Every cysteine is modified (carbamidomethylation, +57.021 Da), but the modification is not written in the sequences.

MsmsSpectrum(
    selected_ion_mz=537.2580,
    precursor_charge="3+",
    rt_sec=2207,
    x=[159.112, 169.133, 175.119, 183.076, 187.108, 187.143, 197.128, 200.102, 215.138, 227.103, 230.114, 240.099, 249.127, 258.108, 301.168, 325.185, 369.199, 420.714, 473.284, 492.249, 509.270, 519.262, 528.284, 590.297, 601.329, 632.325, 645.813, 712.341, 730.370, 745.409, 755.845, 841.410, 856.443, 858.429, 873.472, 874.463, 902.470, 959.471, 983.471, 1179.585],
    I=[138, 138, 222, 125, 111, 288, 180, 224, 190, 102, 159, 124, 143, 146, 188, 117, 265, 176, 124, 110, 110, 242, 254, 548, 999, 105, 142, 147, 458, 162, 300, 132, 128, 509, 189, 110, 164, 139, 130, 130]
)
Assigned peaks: y8 at 983.471, y10 at 1179.585, y10++ at 590.297, y12++ at 712.341, y13++ at 755.845, b2 at 187.108, y11-H2O++ at 645.813, a2 at 159.112
Best candidate: VSDEPVEAKEDYTK
Reliability: probable
Bonds covered: 4 of 13
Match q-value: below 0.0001
Protein's organism: Cricetulus griseus
Precursor neutral mass: 1608.752 Da

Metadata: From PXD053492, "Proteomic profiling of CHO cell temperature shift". Sampled organism(s): Cricetulus griseus. The proteins underwent trypsin digestion. For these measurements the instrument was Orbitrap Eclipse and fragmentation was done by HCD.